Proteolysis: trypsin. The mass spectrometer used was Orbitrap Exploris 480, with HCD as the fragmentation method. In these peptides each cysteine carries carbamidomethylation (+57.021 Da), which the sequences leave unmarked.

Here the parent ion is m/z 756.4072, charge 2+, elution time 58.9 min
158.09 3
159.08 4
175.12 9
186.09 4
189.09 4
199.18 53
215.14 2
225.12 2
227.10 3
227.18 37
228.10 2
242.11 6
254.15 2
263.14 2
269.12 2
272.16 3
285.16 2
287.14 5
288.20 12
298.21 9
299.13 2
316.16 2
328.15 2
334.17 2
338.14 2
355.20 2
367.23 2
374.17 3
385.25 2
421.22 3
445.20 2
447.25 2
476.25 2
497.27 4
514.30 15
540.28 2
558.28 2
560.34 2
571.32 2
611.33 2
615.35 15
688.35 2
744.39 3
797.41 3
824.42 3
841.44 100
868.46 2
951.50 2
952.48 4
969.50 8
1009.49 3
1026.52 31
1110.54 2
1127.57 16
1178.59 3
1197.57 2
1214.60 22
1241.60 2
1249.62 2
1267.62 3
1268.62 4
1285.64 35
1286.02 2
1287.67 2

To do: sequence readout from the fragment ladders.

The neutral mass calculated from the precursor m/z 756.4072 and charge 2+ is 1510.800 Da.

Start at 19.018 (water plus a proton) and follow the y series from the C-terminus:
y1 175.12: +156.10 = R
y2 288.20: +113.08 = L/I
y4 514.30: +226.10 = possibly E + P
y5 615.35: +101.05 = T
y6 744.39: +129.04 = E
y7 841.44: +97.05 = P
y8 969.50: +128.06 = Q
y9 1026.52: +57.02 = G
y10 1127.57: +101.05 = T
y11 1214.60: +87.03 = S
y12 1285.64: +71.04 = A
From the last y ion to the whole peptide (MH+): 226.17 = a mass that would fit L/I + L/I

The b series goes from the N-terminus, and its starting value is a proton (1.007):
b2 227.18: +226.17 = a mass that would fit L/I + L/I
b3 298.21: +71.03 = A
b4 385.25: +87.04 = S

Result: <gap 226.17>ASTGQPET<gap 226.10>LR, incomplete where a mass is shown. I and L are not distinguished.

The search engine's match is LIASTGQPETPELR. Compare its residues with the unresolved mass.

LI accounts for the 226.17 gap (calc. 226.168).
PE accounts for the 226.10 gap (calc. 226.095).
Calculated mass 1510.799 Da; observed 1510.800 Da.

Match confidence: near certain
Assigned peaks:
* 841.44 = y7
* 199.18 = a2
* 227.18 = b2
* 1285.64 = y12
* 1026.52 = y9
* 1214.60 = y11
* 1127.57 = y10
* 615.35 = y5
* 514.30 = y4
* 288.20 = y2
* 298.21 = b3
* 175.12 = y1
* 969.50 = y8
* 287.14 = internal-TGQ
* 189.09 = internal-ST
* 952.48 = y8-NH3
* 497.27 = y4-NH3
* 186.09 = internal-GQ
* 1268.62 = y12-H2O isotope
* 159.08 = internal-AS
* 158.09 = y1-NH3
* 1009.49 = y9-NH3
* 421.22 = y7++
* 227.10 = internal-PE
* 744.39 = y6
* 824.42 = y7-NH3
* 1267.62 = y12-H2O
* 374.17 = internal-STGQ
* 272.16 = internal-IAS
* 328.15 = internal-PET
* 254.15 = internal-IAS-H2O
* 1110.54 = y10-NH3
* 367.23 = b4-H2O
* 269.12 = internal-TGQ-H2O
* 385.25 = b4
* 1197.57 = y11-NH3
* 476.25 = y8-H2O++